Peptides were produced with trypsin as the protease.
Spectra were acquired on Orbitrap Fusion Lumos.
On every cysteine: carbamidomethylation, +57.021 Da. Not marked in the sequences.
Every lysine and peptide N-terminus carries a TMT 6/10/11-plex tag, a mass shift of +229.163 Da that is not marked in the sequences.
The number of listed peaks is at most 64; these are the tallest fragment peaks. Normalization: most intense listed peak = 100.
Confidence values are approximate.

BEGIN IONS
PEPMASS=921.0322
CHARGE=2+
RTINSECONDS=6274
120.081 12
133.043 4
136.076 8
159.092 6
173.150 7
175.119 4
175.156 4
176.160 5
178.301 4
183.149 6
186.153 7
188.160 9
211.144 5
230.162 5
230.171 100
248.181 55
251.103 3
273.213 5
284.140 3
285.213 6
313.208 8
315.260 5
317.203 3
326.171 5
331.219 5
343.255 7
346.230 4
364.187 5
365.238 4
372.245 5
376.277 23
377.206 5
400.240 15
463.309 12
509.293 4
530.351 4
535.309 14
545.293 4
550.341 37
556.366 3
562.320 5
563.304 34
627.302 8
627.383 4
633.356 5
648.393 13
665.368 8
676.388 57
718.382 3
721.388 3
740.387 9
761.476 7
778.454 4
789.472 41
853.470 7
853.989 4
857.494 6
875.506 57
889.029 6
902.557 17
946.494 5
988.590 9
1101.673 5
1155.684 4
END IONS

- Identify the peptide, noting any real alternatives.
  M[+15.9949]SYLLLPLDSSK 99%

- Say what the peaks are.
  * 136.076 = imm Y
* 230.171 = whole tag
* 326.171 = internal PLD
* 364.187 = internal SYL
* 376.277 = y1
* 377.206 = b1
* 400.240 = b2-CH4SO
* 463.309 = y2
* 550.341 = y3
* 563.304 = b3-CH4SO
* 627.302 = b3
* 665.368 = y4
* 676.388 = b4-CH4SO
* 740.387 = b4
* 778.454 = y5
* 789.472 = b5-CH4SO
* 853.470 = b5
* 857.494 = y6-H2O
* 875.506 = y6
* 889.029 = precursor-CH4SO 2+
* 902.557 = b6-CH4SO
* 988.590 = y7
* 1101.673 = y8

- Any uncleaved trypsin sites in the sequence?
  No, none.

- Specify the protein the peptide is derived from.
  Myotubularin-related protein 5 (Sbf1, Q6ZPE2), residues 764 to 775.

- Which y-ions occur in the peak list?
  y1, y2, y3, y4, y5, y6, y7 and y8.